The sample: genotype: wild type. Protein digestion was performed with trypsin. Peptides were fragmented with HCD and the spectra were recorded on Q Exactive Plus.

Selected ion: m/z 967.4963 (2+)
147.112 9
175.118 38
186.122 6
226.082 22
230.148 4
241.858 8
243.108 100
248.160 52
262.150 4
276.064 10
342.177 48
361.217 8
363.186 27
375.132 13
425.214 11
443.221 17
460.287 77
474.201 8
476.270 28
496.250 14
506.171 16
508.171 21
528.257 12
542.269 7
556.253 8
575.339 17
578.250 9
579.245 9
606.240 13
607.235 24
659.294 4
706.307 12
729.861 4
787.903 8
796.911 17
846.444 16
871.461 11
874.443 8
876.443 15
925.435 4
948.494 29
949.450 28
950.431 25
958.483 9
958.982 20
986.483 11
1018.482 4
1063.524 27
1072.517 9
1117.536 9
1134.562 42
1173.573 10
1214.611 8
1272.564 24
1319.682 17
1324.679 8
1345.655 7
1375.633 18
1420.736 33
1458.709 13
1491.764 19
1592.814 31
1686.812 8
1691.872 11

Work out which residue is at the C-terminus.
Lysine (K)

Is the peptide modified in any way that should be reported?
Yes, the peptide carries carbamidomethylation on K7.

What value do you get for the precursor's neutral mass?
1932.978 Da, the result of (m/z minus 1.00728) times 2.

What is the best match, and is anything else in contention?
NQVTATK(+57.02)ADGSTQVIDTK, probability 90%

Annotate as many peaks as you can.
m/z 147.112: y1
m/z 226.082: b2-NH3
m/z 230.148: y2-H2O
m/z 243.108: b2
m/z 248.160: y2
m/z 342.177: b3
m/z 363.186: y3
m/z 425.214: b4-H2O
m/z 443.221: b4
m/z 476.270: y4
m/z 496.250: b5-H2O
m/z 575.339: y5
m/z 729.861: b14++
m/z 787.903: y15-H2O++
m/z 796.911: y15++
m/z 846.444: y16++
m/z 871.461: b8
m/z 874.443: y8-NH3
m/z 948.494: y9
m/z 958.483: prec-H2O++
m/z 958.982: prec-NH3++
m/z 986.483: b9
m/z 1063.524: y10
m/z 1117.536: y11-NH3
m/z 1134.562: y11
m/z 1319.682: y12
m/z 1420.736: y13
m/z 1458.709: b14
m/z 1491.764: y14
m/z 1592.814: y15
m/z 1686.812: b16
m/z 1691.872: y16

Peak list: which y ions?
y1, y2, y3, y4, y5, y9, y10, y11, y12, y13, y14, y15 and y16.

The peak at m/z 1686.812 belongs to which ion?
Assignment for m/z 1686.812: b16, i.e. the first 16 residues (NQVTATKADGSTQVID), charge 1+.